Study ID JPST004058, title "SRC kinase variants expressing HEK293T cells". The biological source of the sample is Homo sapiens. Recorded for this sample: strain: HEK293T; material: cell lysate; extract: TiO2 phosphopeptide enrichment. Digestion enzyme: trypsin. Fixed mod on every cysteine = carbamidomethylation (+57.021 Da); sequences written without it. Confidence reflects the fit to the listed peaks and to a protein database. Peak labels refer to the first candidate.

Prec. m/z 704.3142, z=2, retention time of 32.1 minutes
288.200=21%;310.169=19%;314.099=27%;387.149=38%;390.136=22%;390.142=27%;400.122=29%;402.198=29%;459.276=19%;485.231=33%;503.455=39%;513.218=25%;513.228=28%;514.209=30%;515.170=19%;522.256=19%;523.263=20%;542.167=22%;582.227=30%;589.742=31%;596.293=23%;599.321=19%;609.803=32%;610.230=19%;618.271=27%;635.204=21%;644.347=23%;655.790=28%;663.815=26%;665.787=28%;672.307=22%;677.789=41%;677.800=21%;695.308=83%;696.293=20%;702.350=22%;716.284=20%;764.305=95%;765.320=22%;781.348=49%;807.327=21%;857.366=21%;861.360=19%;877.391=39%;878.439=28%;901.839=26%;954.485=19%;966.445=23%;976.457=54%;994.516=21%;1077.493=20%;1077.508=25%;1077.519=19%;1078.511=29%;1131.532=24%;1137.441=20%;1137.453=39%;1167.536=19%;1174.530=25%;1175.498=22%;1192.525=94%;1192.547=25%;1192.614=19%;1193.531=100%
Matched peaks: 314.099 = b3-NH3+, 390.142 = y2+, 513.228 = b5-H2O+, 514.209 = b5-NH3+, 695.308 = precursor-H2O++, 764.305 = y5+, 877.391 = y6+, 954.485 = b9-CH4SO+, 976.457 = y7+, 1077.508 = y8+, 1078.511 = y8+ isotope, 1174.530 = y9-H2O+, 1175.498 = y9-NH3+, 1192.525 = y9+, 1193.531 = y9+ isotope
ID: SQDTVLM(ox)NLY(ph)K, probability 0.99
Modified residues: oxidation on M7 and phosphorylation on Y10
Precursor error: -1.0 ppm
Share of listed intensity explained: 36%
Cleavages seen: 6 of 10
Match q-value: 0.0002
Taxon: Homo sapiens
Observed mass: 1406.614 Da
Order not shown by the fragments: S1-Q2, M7-L9, Y10-K11